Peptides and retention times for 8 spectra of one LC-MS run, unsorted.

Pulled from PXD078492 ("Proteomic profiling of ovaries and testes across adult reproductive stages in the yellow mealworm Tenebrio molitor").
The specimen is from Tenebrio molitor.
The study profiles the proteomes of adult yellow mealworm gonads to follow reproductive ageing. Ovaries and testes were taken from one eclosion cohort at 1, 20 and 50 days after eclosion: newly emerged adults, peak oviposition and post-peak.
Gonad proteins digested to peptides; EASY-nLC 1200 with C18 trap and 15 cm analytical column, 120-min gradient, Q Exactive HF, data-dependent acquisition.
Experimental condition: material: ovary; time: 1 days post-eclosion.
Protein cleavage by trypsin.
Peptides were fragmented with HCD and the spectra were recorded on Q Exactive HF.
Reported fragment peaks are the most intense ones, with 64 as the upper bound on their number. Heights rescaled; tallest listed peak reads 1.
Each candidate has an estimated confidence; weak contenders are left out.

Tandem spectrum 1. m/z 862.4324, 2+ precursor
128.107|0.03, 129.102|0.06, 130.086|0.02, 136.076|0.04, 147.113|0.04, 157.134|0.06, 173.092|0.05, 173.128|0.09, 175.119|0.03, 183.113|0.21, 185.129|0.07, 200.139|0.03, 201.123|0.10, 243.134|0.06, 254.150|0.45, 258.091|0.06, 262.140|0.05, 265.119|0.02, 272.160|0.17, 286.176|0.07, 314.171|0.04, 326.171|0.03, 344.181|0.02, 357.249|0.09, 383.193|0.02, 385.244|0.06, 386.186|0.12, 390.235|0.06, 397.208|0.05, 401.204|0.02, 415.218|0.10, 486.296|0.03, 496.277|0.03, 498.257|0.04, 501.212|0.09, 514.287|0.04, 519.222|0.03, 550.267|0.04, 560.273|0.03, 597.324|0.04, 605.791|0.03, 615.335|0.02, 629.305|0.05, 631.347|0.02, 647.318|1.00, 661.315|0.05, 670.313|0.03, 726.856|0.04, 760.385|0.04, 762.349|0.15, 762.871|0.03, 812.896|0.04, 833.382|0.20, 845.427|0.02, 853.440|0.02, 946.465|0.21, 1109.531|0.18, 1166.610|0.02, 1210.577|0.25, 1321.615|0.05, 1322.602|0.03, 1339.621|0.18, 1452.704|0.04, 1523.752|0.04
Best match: VTALETYLADPC[Carbamidomethyl]KDK, very high, 99%
Fragment assignments: 147.113 -> y1 +K, 262.140 -> y2 +D, 390.235 -> y3 +K, 550.267 -> y4 +C[Carbamidomethyl], 647.318 -> y5 +P, 762.349 -> y6 +D, 833.382 -> y7 +A, 946.465 -> y8 +L, 1109.531 -> y9 +Y, 1210.577 -> y10 +T, 605.791 -> y10++, 1339.621 -> y11 +E, 670.313 -> y11++, 1452.704 -> y12 +L, 726.856 -> y12++, 1523.752 -> y13 +A, 812.896 -> y14++ +T, 201.123 -> b2 +VT, 272.160 -> b3 +A, 385.244 -> b4 +L, 514.287 -> b5 +E, 615.335 -> b6 +T, 129.102 -> y1-H2O, 130.086 -> y1-NH3, 629.305 -> y5-H2O, 1321.615 -> y11-H2O, 1322.602 -> y11-NH3, 661.315 -> y11-H2O++, 183.113 -> b2-H2O, 254.150 -> b3-H2O, 496.277 -> b5-H2O, 597.324 -> b6-H2O, 760.385 -> b7-H2O, 173.128 -> a2, 357.249 -> a4, 157.134 -> int. AL-CO, 173.092 -> int. TA, 185.129 -> int. AL, 243.134 -> int. LE, 258.091 -> int. PC[Carbamidomethyl], 265.119 -> int. TY, 286.176 -> int. TAL, 314.171 -> int. ALE, 326.171 -> int. LET-H2O, 344.181 -> int. LET, 386.186 -> int. PC[Carbamidomethyl]K, 397.208 -> int. LADP, 415.218 -> int. TALE, 501.212 -> int. DPC[Carbamidomethyl]K, 136.076 -> imm. Y
RT: 74.8 min

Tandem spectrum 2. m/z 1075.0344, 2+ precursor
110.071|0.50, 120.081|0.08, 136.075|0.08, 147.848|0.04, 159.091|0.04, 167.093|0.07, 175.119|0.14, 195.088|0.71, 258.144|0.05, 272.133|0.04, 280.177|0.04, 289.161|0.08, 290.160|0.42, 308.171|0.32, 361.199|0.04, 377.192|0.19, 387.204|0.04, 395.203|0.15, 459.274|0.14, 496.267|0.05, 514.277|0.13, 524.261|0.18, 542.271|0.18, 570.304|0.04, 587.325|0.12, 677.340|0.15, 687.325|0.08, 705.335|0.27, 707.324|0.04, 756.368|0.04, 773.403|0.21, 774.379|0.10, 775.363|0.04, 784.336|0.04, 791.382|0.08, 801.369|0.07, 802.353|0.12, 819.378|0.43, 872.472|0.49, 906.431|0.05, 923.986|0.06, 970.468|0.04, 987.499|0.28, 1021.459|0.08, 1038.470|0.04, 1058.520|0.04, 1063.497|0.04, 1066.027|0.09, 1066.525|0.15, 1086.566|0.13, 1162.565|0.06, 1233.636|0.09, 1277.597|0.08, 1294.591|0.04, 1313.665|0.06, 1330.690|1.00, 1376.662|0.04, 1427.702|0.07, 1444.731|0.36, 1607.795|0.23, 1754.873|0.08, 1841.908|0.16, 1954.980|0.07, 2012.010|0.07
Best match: HGLSFYNPFVDVWQGINR, very high, 99%
Fragment assignments: 175.119 -> y1 +R, 289.161 -> y2 +N, 587.325 -> y5 +QGI, 773.403 -> y6 +W, 872.472 -> y7 +V, 987.499 -> y8 +D, 1086.566 -> y9 +V, 1233.636 -> y10 +F, 1330.690 -> y11 +P, 1444.731 -> y12 +N, 1607.795 -> y13 +Y, 1754.873 -> y14 +F, 1841.908 -> y15 +S, 1954.980 -> y16 +L, 2012.010 -> y17 +G, 195.088 -> b2 +HG, 308.171 -> b3 +L, 395.203 -> b4 +S, 542.271 -> b5 +F, 705.335 -> b6 +Y, 819.378 -> b7 +N, 1063.497 -> b9 +PF, 1162.565 -> b10 +V, 1277.597 -> b11 +D, 1376.662 -> b12 +V, 272.133 -> y2-NH3, 570.304 -> y5-NH3, 970.468 -> y8-NH3, 1313.665 -> y11-NH3, 1427.702 -> y12-NH3, 290.160 -> b3-H2O, 377.192 -> b4-H2O, 524.261 -> b5-H2O, 687.325 -> b6-H2O, 801.369 -> b7-H2O, 802.353 -> b7-NH3, 167.093 -> a2, 280.177 -> a3, 514.277 -> a5, 677.340 -> a6, 791.382 -> a7, 1066.027 -> parent-H2O++, 1066.525 -> parent-NH3++, 258.144 -> int. GLS, 110.071 -> imm. H, 120.081 -> imm. F, 136.075 -> imm. Y, 159.091 -> imm. W
RT: 115.8 min

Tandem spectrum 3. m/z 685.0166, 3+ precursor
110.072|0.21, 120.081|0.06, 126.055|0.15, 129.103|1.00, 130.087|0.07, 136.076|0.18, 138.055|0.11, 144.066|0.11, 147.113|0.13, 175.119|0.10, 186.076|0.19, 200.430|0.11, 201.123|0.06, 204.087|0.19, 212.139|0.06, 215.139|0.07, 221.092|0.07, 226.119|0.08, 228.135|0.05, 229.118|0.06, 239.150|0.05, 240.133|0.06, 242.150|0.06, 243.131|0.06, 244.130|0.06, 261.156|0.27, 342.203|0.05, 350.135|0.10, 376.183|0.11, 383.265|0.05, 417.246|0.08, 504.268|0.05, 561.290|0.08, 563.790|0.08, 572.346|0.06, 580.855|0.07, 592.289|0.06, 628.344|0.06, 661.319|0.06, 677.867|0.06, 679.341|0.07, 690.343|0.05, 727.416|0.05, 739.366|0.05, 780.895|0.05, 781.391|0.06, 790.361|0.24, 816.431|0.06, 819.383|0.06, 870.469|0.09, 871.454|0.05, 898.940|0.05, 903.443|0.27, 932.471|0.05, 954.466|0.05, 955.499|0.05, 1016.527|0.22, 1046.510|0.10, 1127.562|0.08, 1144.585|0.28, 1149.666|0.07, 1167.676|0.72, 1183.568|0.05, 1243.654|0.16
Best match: KQDLQTGVHNLENTVDNK, very high, 99%
Fragment assignments: 147.113 -> y1 +K, 261.156 -> y2 +N, 376.183 -> y3 +D, 690.343 -> y6 +NTV, 819.383 -> y7 +E, 932.471 -> y8 +L, 1046.510 -> y9 +N, 1183.568 -> y10 +H, 592.289 -> y10++, 898.940 -> y16++, 870.469 -> b8, 504.268 -> b9++ +H, 561.290 -> b10++ +N, 739.366 -> b13++ +LEN, 129.103 -> y1-H2O, 130.087 -> y1-NH3, 244.130 -> y2-NH3, 954.466 -> y17-NH3++, 239.150 -> b2-H2O, 240.133 -> b2-NH3, 120.081 -> b2-H2O++, 780.895 -> b14-H2O++, 781.391 -> b14-NH3++, 679.341 -> parent-NH3+++, 110.072 -> imm. H
RT: 55.3 min

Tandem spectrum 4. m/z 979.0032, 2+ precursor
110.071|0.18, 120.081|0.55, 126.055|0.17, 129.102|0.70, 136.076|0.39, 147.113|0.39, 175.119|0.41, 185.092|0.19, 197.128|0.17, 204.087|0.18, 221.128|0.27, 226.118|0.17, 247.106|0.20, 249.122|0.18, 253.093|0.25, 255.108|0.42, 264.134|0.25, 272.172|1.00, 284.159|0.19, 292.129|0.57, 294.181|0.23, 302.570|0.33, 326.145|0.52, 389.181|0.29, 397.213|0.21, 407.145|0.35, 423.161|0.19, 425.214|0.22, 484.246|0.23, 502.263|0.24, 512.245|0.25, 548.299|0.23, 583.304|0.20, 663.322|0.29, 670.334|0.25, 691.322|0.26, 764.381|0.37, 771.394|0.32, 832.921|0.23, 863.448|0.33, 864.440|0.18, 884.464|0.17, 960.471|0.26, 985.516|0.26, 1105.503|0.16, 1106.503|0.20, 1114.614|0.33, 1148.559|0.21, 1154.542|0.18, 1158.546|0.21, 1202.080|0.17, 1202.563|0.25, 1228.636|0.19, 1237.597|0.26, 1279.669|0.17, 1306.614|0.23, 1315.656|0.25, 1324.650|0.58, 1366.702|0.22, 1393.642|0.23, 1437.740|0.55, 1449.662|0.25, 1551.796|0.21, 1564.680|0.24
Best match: TFGTILSC[Carbamidomethyl]TIVTDKDTGK, very high, 99%
Fragment assignments: 147.113 -> y1 +K, 548.299 -> y5, 663.322 -> y6 +D, 764.381 -> y7 +T, 863.448 -> y8 +V, 1237.597 -> y11 +C[Carbamidomethyl]TI, 1324.650 -> y12 +S, 1437.740 -> y13 +L, 249.122 -> b2 +TF, 129.102 -> y1-H2O, 1306.614 -> y12-H2O, 389.181 -> b4-H2O, 502.263 -> b5-H2O, 221.128 -> a2, 120.081 -> imm. F
RT: 87.0 min

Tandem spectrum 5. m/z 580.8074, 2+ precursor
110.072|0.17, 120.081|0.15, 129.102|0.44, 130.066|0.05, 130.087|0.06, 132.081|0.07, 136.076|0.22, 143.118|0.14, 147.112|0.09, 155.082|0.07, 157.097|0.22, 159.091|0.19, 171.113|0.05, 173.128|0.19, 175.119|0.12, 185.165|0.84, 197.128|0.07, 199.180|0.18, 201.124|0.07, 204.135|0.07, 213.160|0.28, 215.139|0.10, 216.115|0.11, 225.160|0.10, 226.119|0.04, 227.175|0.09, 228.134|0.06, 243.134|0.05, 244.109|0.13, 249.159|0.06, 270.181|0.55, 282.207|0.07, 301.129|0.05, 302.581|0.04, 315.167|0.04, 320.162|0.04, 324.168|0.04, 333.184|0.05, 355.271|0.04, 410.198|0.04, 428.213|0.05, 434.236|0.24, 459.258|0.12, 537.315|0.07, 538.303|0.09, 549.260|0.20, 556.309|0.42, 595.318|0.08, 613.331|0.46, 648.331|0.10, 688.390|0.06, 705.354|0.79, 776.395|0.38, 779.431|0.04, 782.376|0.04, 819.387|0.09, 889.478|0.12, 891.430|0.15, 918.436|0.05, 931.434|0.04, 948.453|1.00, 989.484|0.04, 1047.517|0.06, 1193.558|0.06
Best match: LVGWGVDTTGR, very high, 99%
Fragment assignments: 175.119 -> y1 +R, 333.184 -> y3 +TG, 434.236 -> y4 +T, 549.260 -> y5 +D, 648.331 -> y6 +V, 705.354 -> y7 +G, 891.430 -> y8 +W, 948.453 -> y9 +G, 1047.517 -> y10 +V, 213.160 -> b2 +LV, 270.181 -> b3 +G, 931.434 -> y9-NH3, 185.165 -> a2, 129.102 -> int. VG-CO, 157.097 -> int. VG, 216.115 -> int. GW-CO, 244.109 -> int. GW, 301.129 -> int. GWG, 159.091 -> imm. W
RT: 67.6 min

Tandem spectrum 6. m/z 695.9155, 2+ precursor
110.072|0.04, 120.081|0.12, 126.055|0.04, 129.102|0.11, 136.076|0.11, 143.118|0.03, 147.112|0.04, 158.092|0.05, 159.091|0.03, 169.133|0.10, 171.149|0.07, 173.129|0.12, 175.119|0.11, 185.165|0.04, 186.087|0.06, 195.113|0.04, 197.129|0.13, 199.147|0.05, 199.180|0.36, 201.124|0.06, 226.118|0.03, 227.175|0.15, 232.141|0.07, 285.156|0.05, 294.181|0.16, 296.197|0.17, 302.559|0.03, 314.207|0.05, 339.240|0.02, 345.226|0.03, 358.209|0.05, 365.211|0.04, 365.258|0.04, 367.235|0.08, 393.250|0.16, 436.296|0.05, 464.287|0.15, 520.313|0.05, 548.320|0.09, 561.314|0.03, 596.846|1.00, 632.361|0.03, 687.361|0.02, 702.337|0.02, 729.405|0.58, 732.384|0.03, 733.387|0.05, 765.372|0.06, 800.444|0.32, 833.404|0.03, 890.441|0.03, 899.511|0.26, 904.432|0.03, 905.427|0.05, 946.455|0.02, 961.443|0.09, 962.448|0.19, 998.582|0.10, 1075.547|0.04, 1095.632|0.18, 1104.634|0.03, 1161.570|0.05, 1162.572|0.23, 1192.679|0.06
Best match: VVPPVVAPAPAFAR, very high, 99%
Fragment assignments: 175.119 -> y1 +R, 561.314 -> y5, 729.405 -> y7 +PA, 365.211 -> y7++, 800.444 -> y8 +A, 899.511 -> y9 +V, 998.582 -> y10 +V, 1095.632 -> y11 +P, 548.320 -> y11++, 1192.679 -> y12 +P, 596.846 -> y12++, 199.147 -> b2 +VV, 296.197 -> b3 +P, 393.250 -> b4 +P, 158.092 -> y1-NH3, 171.149 -> a2, 365.258 -> a4, 169.133 -> int. VP-CO, 195.113 -> int. PP, 197.129 -> int. VP, 294.181 -> int. VPP, 367.235 -> int. PVVA, 464.287 -> int. PPVVA, 120.081 -> imm. F
Probable co-eluting peptide: LISLGGDNC[Carbamidomethyl]IIGR (2+), giving 227.175 -> b2, 232.141 -> y2, 314.207 -> b3, 345.226 -> y3, 732.384 -> y6, 904.432 -> y8, 1161.570 -> y11
RT: 89.4 min

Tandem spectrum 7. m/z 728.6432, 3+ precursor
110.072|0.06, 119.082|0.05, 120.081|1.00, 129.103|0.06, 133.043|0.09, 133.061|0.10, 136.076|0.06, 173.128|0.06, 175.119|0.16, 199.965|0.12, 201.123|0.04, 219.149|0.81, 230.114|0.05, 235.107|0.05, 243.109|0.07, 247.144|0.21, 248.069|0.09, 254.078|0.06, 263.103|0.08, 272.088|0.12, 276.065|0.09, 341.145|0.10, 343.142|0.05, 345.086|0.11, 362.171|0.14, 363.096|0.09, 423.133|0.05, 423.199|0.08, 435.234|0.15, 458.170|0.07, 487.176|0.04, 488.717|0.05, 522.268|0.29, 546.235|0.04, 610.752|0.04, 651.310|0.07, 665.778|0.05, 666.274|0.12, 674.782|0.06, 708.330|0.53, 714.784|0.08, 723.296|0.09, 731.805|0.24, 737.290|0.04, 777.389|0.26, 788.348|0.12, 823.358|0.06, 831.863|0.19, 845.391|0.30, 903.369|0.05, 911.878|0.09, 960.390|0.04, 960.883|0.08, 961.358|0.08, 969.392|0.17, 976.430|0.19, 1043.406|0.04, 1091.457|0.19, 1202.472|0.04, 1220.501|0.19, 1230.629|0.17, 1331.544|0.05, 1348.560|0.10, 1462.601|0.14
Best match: VFDC[Carbamidomethyl]SLNQEDMHGESPYR, very high, 99%
Fragment assignments: 175.119 -> y1 +R, 435.234 -> y3 +PY, 522.268 -> y4 +S, 651.310 -> y5 +E, 708.330 -> y6 +G, 845.391 -> y7 +H, 423.199 -> y7++, 976.430 -> y8 +M, 488.717 -> y8++, 1091.457 -> y9 +D, 546.235 -> y9++, 1220.501 -> y10 +E, 610.752 -> y10++, 1348.560 -> y11 +Q, 674.782 -> y11++, 1462.601 -> y12 +N, 731.805 -> y12++, 788.348 -> y13++ +L, 831.863 -> y14++ +S, 911.878 -> y15++ +C[Carbamidomethyl], 969.392 -> y16++ +D, 247.144 -> b2 +VF, 362.171 -> b3 +D, 1331.544 -> y11-NH3, 665.778 -> y11-H2O++, 666.274 -> y11-NH3++, 723.296 -> y12-NH3++, 903.369 -> y15-NH3++, 960.390 -> y16-H2O++, 960.883 -> y16-NH3++, 219.149 -> a2, 173.128 -> int. SL-CO, 201.123 -> int. SL, 235.107 -> int. FD-CO, 243.109 -> int. NQ, 248.069 -> int. C[Carbamidomethyl]S, 263.103 -> int. FD, 276.065 -> int. DC[Carbamidomethyl], 345.086 -> int. DC[Carbamidomethyl]S-H2O, 363.096 -> int. DC[Carbamidomethyl]S, 423.133 -> int. FDC[Carbamidomethyl], 487.176 -> int. NQED, 110.072 -> imm. H, 120.081 -> imm. F, 133.043 -> imm. C(cam), 136.076 -> imm. Y
RT: 68.1 min

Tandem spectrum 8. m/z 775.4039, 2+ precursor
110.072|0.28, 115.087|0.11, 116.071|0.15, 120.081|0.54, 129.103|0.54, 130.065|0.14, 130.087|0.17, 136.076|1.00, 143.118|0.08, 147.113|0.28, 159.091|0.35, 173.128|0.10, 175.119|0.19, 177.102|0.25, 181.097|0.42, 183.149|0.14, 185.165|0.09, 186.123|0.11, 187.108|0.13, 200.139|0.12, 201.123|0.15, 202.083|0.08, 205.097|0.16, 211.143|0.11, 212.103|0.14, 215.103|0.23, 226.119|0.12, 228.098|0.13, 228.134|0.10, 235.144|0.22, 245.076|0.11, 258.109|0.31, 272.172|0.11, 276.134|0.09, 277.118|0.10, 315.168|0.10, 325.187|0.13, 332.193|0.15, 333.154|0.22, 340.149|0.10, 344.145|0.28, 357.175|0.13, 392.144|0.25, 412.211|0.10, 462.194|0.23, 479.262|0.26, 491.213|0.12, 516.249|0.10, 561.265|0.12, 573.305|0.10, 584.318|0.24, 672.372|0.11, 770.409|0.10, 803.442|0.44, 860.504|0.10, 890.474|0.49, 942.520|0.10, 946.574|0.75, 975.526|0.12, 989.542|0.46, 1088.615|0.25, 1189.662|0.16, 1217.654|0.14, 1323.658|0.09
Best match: GFQEVVSPNIFNAK, very high, 99%
Fragment assignments: 147.113 -> y1 +K, 332.193 -> y3 +NA, 479.262 -> y4 +F, 803.442 -> y7 +PNI, 890.474 -> y8 +S, 989.542 -> y9 +V, 1088.615 -> y10 +V, 1217.654 -> y11 +E, 205.097 -> b2 +GF, 333.154 -> b3 +Q, 462.194 -> b4 +E, 561.265 -> b5 +V, 129.103 -> y1-H2O, 130.087 -> y1-NH3, 200.139 -> y2-H2O, 201.123 -> y2-NH3, 315.168 -> y3-NH3, 177.102 -> a2, 325.187 -> int. PNI, 357.175 -> int. QEV, 120.081 -> imm. F
RT: 98.5 min